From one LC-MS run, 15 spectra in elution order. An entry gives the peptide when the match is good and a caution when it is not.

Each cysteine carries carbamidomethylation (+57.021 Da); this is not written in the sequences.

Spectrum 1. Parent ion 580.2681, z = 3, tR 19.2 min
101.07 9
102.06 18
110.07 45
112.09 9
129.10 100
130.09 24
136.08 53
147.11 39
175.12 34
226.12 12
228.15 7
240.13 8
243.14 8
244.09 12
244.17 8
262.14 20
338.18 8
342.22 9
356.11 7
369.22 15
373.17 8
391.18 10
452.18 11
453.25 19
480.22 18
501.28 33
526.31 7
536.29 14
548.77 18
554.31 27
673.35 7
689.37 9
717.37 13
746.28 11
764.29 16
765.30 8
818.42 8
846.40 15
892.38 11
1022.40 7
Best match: RAPQTYEKEEDEDK picked at isotope +1
P(correct): 0.99
Close rivals: none found
Modifications: none | Taxon: Homo sapiens
Labelled peaks:
129.10 → y1-H2O
136.08 → Y immonium
147.11 → y1
554.31 → b5
130.09 → y1-NH3
262.14 → y2
453.25 → b4
102.06 → E immonium
764.29 → y6
846.40 → b7
536.29 → b5-H2O
717.37 → b6
226.12 → PQ internal
892.38 → y7
746.28 → y6-H2O
391.18 → y3
101.07 → Q immonium
689.37 → a6
112.09 → R-NH3 immonium
818.42 → a7
373.17 → y3-H2O
526.31 → a5
228.15 → b2

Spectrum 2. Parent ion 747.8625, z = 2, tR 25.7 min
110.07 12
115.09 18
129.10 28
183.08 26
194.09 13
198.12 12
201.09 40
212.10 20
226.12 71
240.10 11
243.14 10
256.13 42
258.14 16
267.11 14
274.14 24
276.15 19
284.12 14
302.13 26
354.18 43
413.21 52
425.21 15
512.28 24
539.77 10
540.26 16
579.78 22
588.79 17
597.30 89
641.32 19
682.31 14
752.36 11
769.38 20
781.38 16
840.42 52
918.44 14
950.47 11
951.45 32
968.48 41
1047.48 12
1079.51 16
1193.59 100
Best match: [+27.9949]-TATPQQAQEVHEK
P(correct): 0.85
Close rivals: none found
Modifications: formylation on the N-terminus | Error: -0.4 ppm | Taxon: Homo sapiens
Labelled peaks:
1193.59 → y10
597.30 → y10²⁺
226.12 → PQ internal
840.42 → y7
413.21 → y3
354.18 → PQQ internal
968.48 → y8
201.09 → b2
951.45 → y8-NH3
129.10 → y1-H2O
302.13 → b3
183.08 → b2-H2O
512.28 → y4
274.14 → a3
769.38 → y6
641.32 → y5
276.15 → y2
588.79 → y10-NH3²⁺
258.14 → y2-H2O
540.26 → y9-NH3²⁺
1079.51 → y9-NH3
425.21 → PQQA internal
267.11 → HE internal
682.31 → PQQAQE internal
284.12 → b3-H2O
198.12 → PQ-CO internal
110.07 → H immonium
752.36 → y6-NH3
950.47 → y8-H2O
539.77 → y9-H2O²⁺

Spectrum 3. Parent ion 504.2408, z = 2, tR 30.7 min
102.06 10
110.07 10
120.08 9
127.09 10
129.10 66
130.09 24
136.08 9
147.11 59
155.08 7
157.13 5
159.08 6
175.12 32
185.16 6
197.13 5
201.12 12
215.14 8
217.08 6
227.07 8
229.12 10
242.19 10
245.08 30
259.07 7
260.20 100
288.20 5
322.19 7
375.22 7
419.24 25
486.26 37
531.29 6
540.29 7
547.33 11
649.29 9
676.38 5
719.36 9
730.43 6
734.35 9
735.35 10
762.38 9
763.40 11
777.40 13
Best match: [+27.9949]-TDSEKPFR
P(correct): 0.85
Close rivals: none found
Modifications: formylation on the N-terminus | Error: -4.9 ppm | Taxon: Homo sapiens
Labelled peaks:
175.12 → y1
245.08 → b2
419.24 → y3
547.33 → y4
763.40 → y6
102.06 → a1
120.08 → F immonium
227.07 → b2-H2O
322.19 → y2
217.08 → a2
676.38 → y5

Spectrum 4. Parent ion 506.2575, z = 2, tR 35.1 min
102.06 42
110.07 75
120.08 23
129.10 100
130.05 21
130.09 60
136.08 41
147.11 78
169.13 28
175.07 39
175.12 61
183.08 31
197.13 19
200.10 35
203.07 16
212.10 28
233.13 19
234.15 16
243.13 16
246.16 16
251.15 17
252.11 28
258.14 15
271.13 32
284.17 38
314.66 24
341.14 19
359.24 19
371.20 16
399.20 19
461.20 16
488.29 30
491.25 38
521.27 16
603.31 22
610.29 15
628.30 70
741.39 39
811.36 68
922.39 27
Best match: [+27.9949]-EILHNTEK
P(correct): 0.85
Close rivals: none found
Modifications: formylation on the N-terminus | Error: -2.8 ppm | Taxon: Homo sapiens
Labelled peaks:
129.10 → y1-H2O
147.11 → y1
110.07 → H immonium
628.30 → y5
130.09 → y1-NH3
102.06 → E immonium
741.39 → y6
491.25 → y4
271.13 → b2
314.66 → y5²⁺
130.05 → a1
371.20 → y6²⁺
521.27 → b4
243.13 → a2
258.14 → y2-H2O
610.29 → y5-H2O

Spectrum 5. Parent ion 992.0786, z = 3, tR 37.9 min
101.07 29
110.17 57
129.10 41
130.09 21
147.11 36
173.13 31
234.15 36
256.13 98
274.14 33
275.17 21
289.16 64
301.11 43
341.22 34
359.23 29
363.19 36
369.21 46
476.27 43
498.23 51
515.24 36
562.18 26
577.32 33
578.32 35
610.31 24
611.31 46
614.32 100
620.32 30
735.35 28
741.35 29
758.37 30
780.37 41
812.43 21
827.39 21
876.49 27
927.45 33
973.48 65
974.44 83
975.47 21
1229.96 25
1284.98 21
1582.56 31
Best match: VSSIQDSQESTDIDDEEDEDDKESEK picked at isotope +2
P(correct): 0.85
Close rivals: none found
Modifications: none | Taxon: Homo sapiens
Labelled peaks:
256.13 → b3-H2O
974.44 → b9
369.21 → b4-H2O
129.10 → y1-H2O
147.11 → y1
363.19 → y3
274.14 → b3
1582.56 → y13
620.32 → y5
101.07 → Q immonium
735.35 → y6
1284.98 → y22-NH3²⁺
130.09 → y1-NH3
827.39 → b8-H2O

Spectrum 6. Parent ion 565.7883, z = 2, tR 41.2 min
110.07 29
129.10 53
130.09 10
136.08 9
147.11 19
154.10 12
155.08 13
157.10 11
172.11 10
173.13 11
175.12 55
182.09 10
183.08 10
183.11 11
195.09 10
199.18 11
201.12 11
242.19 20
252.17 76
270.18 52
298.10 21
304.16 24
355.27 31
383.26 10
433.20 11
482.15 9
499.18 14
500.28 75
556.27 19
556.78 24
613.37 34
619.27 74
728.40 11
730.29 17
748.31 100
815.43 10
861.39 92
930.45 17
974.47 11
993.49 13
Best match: [+27.9949]-KLLEGEEER
P(correct): 0.80
Close rivals: K[+27.9949]LLEGEEER [0.10]
Labelled peaks, taking the likeliest candidate:
748.31 → y6
861.39 → y7
252.17 → b2-H2O
619.27 → y5
175.12 → y1
129.10 → a1
270.18 → b2
355.27 → a3
304.16 → y2
556.78 → prec-H2O²⁺
242.19 → a2
730.29 → y6-H2O
974.47 → y8
157.10 → b1
433.20 → y3
383.26 → b3

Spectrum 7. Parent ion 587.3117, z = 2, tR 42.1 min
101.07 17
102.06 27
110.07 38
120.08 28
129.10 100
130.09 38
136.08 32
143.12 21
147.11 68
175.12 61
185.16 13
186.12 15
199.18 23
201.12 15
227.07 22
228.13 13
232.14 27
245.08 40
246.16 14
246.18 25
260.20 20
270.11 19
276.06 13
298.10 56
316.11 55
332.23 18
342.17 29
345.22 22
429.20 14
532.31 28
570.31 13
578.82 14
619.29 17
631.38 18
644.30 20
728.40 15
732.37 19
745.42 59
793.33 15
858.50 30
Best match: [+27.9949]-ESAINVAEGKK
P(correct): 0.85
Close rivals: none found
Modifications: formylation on the N-terminus | Error: +4.4 ppm | Taxon: Homo sapiens
Labelled peaks:
129.10 → y1-H2O
147.11 → y1
745.42 → y7
298.10 → b3-H2O
316.11 → b3
245.08 → b2
130.09 → y1-NH3
858.50 → y8
532.31 → y5
102.06 → E immonium
227.07 → b2-H2O
332.23 → y3
631.38 → y6
728.40 → y7-NH3
186.12 → GK internal
429.20 → b4
228.13 → IN internal

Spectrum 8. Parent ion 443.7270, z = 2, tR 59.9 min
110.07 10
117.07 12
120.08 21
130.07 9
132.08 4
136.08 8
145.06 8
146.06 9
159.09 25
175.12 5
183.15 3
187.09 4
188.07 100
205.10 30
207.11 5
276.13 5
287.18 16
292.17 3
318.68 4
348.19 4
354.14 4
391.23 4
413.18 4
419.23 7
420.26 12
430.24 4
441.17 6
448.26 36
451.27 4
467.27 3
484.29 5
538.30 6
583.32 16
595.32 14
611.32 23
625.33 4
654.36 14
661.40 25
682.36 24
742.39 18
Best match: FGSGYSLR
P(correct): 0.75
Close rivals: none found
Labelled peaks:
205.10 → b2
682.36 → y6
120.08 → F immonium
595.32 → y5
136.08 → Y immonium
538.30 → y4
175.12 → y1
187.09 → b2-H2O

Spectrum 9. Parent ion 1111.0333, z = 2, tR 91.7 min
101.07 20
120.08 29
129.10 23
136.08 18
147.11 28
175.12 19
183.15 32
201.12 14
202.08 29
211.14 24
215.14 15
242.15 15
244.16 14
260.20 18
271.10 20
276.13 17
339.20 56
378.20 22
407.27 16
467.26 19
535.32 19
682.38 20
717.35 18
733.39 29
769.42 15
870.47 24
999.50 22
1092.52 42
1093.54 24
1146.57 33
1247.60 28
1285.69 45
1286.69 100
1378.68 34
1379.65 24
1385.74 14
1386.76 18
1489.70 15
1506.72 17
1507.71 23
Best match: SNSSPLQQMTFETSFQFLK picked at isotope +1
P(correct): 0.70
Close rivals: SNSSPLQQ[+0.9840]MTFETSFQFLK [0.10]; SNSSPLQ[+0.9840]QMTFETSFQFLK [0.10]
Taxon: Homo sapiens
Labelled peaks, taking the likeliest candidate:
339.20 → PLQ internal
1378.68 → y11
1146.57 → y9
202.08 → b2
120.08 → F immonium
147.11 → y1
870.47 → y7
129.10 → y1-H2O
1507.71 → y12 13C
999.50 → y8
682.38 → y5
271.10 → b3-H2O
101.07 → Q immonium
467.26 → PLQQ internal
535.32 → y4
260.20 → y2
1506.72 → y12
407.27 → y3
1489.70 → y12-NH3
769.42 → y6

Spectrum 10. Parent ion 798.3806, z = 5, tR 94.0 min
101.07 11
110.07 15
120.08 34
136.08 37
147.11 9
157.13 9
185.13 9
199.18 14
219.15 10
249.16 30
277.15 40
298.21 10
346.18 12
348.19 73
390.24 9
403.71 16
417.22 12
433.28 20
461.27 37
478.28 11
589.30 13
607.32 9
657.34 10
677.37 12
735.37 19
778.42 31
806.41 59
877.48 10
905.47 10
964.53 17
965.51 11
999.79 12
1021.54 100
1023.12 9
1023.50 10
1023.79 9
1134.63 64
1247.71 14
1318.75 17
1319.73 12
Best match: HQVLEQALADYAQTIHQLAASSQDM[+15.9949]IDHEHPESTR picked at isotope +2
P(correct): 0.45
Close rivals: HQVLEQALADYAQTIHQ[+0.9840]LAASSQDM[+15.9949]IDHEHPESTR picked at isotope +1 [0.05]; HQVLEQALADYAQ[+0.9840]TIHQLAASSQDM[+15.9949]IDHEHPESTR picked at isotope +1 [0.05]; HQVLEQALADYAQTIHQLAASSQ[+0.9840]DM[+15.9949]IDHEHPESTR picked at isotope +1 [0.05]
Labelled peaks, taking the likeliest candidate:
1021.54 → b18-H2O²⁺
806.41 → b7
136.08 → Y immonium
778.42 → a7
735.37 → b6
403.71 → b7²⁺
110.07 → H immonium
589.30 → y5
101.07 → Q immonium
478.28 → b4
607.32 → b5
1023.12 → y27³⁺

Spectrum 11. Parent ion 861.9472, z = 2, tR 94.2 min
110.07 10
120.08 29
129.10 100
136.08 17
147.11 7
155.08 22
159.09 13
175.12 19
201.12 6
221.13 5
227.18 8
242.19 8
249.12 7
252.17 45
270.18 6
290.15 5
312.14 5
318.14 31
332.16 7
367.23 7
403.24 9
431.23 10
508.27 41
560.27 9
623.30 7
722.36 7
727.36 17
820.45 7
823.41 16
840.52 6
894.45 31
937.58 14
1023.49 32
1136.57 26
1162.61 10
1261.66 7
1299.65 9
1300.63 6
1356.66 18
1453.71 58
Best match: [+27.9949]-LKPGYLEATVDWFR
P(correct): 0.85
Close rivals: none found
Modifications: formylation on the N-terminus | Error: +1.2 ppm | Taxon: Homo sapiens
Labelled peaks:
1453.71 → y12
252.17 → b2-H2O
508.27 → y3
1023.49 → y8
894.45 → y7
318.14 → PGY internal
120.08 → F immonium
1136.57 → y9
155.08 → PG internal
175.12 → y1
1356.66 → y11
727.36 → y12²⁺
136.08 → Y immonium
823.41 → y6
159.09 → W immonium
431.23 → PGYL internal
1299.65 → y10
560.27 → PGYLE internal
242.19 → a2
722.36 → y5
367.23 → b3
623.30 → y4
201.12 → TV internal
270.18 → b2

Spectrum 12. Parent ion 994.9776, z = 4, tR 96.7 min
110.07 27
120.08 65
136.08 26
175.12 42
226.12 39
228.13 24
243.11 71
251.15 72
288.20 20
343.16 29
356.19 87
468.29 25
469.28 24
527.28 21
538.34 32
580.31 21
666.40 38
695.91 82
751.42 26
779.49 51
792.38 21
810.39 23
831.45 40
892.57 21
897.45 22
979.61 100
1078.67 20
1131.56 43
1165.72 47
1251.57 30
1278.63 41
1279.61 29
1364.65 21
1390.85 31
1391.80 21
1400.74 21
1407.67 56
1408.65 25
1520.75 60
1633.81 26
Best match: HSLEETFGCGYLNDFNTACLQEPQSVSILQHLLR
P(correct): 0.90
Close rivals: none found
Modifications: only the fixed ones | Error: -1.8 ppm | Taxon: Homo sapiens
Labelled peaks:
979.61 → y8
695.91 → y12²⁺
120.08 → F immonium
779.49 → y6
175.12 → y1
666.40 → y5
538.34 → y4
343.16 → LND internal
110.07 → H immonium
751.42 → y13-H2O²⁺
136.08 → Y immonium
892.57 → y7
288.20 → y2
1078.67 → y9

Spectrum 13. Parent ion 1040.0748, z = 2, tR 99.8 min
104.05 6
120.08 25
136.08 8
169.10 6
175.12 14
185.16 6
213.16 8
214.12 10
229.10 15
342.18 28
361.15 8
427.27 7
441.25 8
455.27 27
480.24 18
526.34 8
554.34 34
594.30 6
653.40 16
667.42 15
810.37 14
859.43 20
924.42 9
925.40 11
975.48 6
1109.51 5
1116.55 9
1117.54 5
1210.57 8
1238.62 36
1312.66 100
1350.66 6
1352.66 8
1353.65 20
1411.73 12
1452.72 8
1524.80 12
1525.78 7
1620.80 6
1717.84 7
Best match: VLPMLLVPVPAEAMGQLGSR picked at isotope +1
P(correct): 0.80
Close rivals: none found
Labelled peaks:
1312.66 → y13
554.34 → b5
342.18 → LPM internal
455.27 → LPML internal
667.42 → b6
175.12 → y1
1411.73 → y14
1116.55 → y11
441.25 → b4
213.16 → b2
526.34 → a5
104.05 → M immonium
185.16 → a2

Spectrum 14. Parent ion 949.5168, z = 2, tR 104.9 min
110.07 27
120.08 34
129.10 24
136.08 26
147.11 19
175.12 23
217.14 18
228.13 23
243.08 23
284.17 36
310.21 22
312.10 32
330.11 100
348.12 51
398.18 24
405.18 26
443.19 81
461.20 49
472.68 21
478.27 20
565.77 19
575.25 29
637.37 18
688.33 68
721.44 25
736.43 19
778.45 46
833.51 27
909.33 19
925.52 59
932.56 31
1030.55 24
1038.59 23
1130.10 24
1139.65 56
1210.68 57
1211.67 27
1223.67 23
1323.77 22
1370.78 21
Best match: [+27.9949]-MTSLNLATIFGPNLLHK
P(correct): 0.90
Close rivals: none found
Modifications: formylation on the N-terminus | Error: +3.1 ppm | Taxon: Homo sapiens
Labelled peaks:
330.11 → b3-H2O
443.19 → b4-H2O
688.33 → b6
925.52 → y8
1210.68 → y11
1139.65 → y10
348.12 → b3
461.20 → b4
778.45 → y7
284.17 → y2
120.08 → F immonium
575.25 → b5
110.07 → H immonium
721.44 → y6
129.10 → y1-H2O
1038.59 → y9
228.13 → LN internal
243.08 → b2-H2O
1323.77 → y12
147.11 → y1

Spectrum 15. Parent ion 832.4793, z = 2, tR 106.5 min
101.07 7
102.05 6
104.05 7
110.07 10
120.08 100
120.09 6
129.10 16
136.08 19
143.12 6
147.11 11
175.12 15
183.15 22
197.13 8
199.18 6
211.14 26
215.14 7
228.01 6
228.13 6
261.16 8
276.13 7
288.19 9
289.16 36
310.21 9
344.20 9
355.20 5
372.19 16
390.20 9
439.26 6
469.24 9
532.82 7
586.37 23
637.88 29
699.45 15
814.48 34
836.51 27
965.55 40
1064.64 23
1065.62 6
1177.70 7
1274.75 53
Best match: [+27.9949]-IFTPIVEHLGLQIR
P(correct): 0.80
Close rivals: none found
Labelled peaks:
120.08 → F immonium
1274.75 → y11
965.55 → y8
289.16 → b2
637.88 → y11²⁺
836.51 → y7
211.14 → PI internal
1064.64 → y9
586.37 → y5
183.15 → PI-CO internal
372.19 → b3-H2O
699.45 → y6
175.12 → y1
110.07 → H immonium
469.24 → b4-H2O
390.20 → b3
310.21 → PIV internal
261.16 → a2
101.07 → Q immonium
532.82 → y9²⁺
1177.70 → y10
102.05 → E immonium
439.26 → PIVE internal

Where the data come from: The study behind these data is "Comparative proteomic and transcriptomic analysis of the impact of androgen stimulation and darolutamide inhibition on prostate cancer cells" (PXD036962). Sample species: Homo sapiens. Sample details: strain: VCaP; material: prostate cancer cell line. Proteolysis was carried out with trypsin. Acquisition: HCD on Q Exactive Plus.